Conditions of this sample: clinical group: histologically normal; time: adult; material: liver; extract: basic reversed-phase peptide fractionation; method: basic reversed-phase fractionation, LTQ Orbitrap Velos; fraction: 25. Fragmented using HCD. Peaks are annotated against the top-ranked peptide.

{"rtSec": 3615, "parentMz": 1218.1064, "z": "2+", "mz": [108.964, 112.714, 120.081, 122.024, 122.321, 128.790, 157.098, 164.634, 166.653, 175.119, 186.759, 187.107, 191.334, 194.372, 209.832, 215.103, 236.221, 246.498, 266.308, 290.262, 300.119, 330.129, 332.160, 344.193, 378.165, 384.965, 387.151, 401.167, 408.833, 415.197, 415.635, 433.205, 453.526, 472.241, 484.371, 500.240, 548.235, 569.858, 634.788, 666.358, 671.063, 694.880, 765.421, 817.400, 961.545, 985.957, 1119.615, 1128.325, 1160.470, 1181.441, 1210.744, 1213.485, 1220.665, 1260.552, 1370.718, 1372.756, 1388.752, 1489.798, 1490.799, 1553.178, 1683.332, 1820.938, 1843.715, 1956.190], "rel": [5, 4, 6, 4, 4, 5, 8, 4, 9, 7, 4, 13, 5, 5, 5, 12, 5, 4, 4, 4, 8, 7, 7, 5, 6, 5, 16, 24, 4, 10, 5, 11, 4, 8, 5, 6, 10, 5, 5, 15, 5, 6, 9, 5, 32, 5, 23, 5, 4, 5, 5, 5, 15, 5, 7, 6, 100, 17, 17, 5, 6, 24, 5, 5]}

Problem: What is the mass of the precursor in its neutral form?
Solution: Mass (neutral) 2434.198 Da, computed as (m/z − 1.00728) × 2.

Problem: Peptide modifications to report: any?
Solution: No, nothing to report.

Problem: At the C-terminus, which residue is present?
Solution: R = arginine.

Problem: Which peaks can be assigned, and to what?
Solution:
F immonium 120.08
internal VG 157.10
y1 175.12
a2 187.11
b2 215.10
internal DPS 300.12
b3 330.13
internal PSF 332.16
b4 387.15
internal DGLD 401.17
internal PSFT 433.21
a5 472.24
b5 500.24
y6 666.36
y14^2 694.88
y7 765.42
y9 961.55
y11 1119.62
y12 1220.67
y14 1388.75
y15 1489.80
y15 13C 1490.80
y18 1820.94

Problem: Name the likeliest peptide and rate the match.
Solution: DVDGLDPSFTPATGTPVVGGLTYR
Match confidence: near certain, 99%

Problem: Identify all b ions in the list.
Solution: b2, b3, b4 and b5.

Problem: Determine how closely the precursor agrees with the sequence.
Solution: Taking 1218.1081 as the calculated m/z, the error equals -1.4 ppm.

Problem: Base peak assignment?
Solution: That's y14 at m/z 1388.752, in other words the last 14 residues (PATGTPVVGGLTYR), charge 1+.

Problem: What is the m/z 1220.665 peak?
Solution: The identity of the m/z 1220.665 peak is y12: the last 12 residues (TGTPVVGGLTYR), charge 1+.